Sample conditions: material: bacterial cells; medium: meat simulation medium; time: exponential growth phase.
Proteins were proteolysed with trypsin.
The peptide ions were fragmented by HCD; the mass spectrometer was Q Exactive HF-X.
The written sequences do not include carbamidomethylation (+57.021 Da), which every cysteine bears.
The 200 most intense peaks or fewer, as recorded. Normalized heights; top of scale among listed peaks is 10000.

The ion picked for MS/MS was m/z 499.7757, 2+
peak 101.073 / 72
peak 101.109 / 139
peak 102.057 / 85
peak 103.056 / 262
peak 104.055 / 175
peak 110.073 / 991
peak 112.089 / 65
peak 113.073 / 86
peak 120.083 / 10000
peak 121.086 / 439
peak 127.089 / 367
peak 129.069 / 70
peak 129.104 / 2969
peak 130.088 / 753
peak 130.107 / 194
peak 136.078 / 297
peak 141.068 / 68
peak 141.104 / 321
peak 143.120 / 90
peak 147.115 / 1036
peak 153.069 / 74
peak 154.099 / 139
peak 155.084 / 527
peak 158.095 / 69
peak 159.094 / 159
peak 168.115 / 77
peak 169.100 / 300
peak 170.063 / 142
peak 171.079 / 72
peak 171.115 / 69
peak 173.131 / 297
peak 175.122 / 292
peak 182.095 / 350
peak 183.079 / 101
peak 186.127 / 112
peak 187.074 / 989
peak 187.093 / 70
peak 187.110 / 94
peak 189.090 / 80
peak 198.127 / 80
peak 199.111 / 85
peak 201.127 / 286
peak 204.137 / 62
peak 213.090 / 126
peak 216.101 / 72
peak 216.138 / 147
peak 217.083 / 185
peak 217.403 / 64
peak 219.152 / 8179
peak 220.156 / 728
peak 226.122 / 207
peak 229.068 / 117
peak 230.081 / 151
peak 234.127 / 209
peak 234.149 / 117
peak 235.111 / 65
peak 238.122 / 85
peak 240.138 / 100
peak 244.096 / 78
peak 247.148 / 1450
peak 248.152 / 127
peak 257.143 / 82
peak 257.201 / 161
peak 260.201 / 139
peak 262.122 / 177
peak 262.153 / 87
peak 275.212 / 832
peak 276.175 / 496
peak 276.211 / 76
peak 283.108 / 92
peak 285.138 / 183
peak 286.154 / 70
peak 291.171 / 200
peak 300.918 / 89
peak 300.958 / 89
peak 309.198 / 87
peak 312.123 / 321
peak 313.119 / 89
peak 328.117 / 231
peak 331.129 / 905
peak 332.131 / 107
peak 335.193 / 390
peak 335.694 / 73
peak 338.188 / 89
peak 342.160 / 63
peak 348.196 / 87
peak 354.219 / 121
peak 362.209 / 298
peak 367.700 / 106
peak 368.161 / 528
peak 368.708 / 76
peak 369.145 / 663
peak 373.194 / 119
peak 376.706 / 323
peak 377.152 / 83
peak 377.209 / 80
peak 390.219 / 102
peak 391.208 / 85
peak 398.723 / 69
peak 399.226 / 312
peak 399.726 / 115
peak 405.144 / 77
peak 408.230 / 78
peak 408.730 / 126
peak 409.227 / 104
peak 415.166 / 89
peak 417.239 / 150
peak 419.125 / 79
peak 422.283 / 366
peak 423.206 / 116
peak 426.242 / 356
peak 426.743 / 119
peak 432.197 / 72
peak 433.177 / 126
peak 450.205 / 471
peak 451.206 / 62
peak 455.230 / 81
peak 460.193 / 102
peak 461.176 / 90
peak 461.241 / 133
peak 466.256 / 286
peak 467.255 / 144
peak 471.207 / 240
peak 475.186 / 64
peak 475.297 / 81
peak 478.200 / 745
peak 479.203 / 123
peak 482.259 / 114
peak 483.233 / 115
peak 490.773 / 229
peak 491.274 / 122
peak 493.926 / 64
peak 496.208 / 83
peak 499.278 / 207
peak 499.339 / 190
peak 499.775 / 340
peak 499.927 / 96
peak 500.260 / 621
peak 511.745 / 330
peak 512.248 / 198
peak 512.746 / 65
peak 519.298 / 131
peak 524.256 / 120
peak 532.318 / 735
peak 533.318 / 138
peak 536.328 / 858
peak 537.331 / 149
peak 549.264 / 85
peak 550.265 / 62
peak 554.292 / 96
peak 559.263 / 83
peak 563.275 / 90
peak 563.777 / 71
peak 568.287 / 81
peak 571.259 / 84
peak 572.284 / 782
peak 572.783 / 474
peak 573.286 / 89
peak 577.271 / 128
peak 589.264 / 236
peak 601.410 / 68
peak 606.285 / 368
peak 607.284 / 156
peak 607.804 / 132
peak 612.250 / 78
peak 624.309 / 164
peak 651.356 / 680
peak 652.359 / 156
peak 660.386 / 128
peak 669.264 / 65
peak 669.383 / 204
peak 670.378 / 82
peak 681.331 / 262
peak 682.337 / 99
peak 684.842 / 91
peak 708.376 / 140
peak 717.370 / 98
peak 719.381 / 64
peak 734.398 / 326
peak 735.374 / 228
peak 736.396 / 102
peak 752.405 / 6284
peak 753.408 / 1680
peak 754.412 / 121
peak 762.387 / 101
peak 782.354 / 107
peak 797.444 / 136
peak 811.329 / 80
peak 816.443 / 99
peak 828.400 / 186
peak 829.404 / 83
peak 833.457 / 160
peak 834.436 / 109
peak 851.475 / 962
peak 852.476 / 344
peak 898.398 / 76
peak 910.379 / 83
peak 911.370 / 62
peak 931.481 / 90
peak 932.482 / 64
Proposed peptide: FVTDNFKK 99%
Chemical formula: C47H71N11O13; Monoisotopic mass: 997.5233 Da; Mass error: +13.6 ppm; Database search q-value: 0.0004; Protein match: Dihydrolipoyl dehydrogenase (lpdA, A0A7Z8G4T7); Taxon: Carnobacterium divergens; Measured neutral mass: 997.537 Da
Fragment annotation:
147.12  y(1)
275.21  y(2)
422.28  y(3)
536.33  y(4)
651.36  y(5)
752.41  y(6)
376.71  y(6)(2+)
851.48  y(7)
426.24  y(7)(2+)
247.15  b(2)
348.20  b(3)
577.27  b(5)
129.10  y(1)-H2O
130.09  y(1)-NH3
257.20  y(2)-H2O
519.30  y(4)-NH3
734.40  y(6)-H2O
735.37  y(6)-NH3
367.70  y(6)-H2O(2+)
833.46  y(7)-H2O
417.24  y(7)-H2O(2+)
559.26  b(5)-H2O
219.15  a(2)
490.77  parent-H2O(2+)
499.78  parent(2+)
173.13  int(VT-CO)
201.13  int(VT)
230.08  int(DN)
234.13  int(NF-CO)
262.12  int(NF)
276.18  int(FK)
313.12  int(TDN-H2O)
331.13  int(TDN)
377.15  int(DNF)
390.22  int(NFK)
478.20  int(TDNF)
101.11  immonium K
120.08  immonium F
121.09  immonium F iso1
130.11  y(1)-H2O iso1
220.16  a(2) iso1
248.15  b(2) iso1
332.13  int(TDN) iso1
377.21  y(6)(2+) iso1
426.74  y(7)(2+) iso1
479.20  int(TDNF) iso1
491.27  parent-H2O(2+) iso1
537.33  y(4) iso1
652.36  y(5) iso1
753.41  y(6) iso1
754.41  y(6) iso2
852.48  y(7) iso1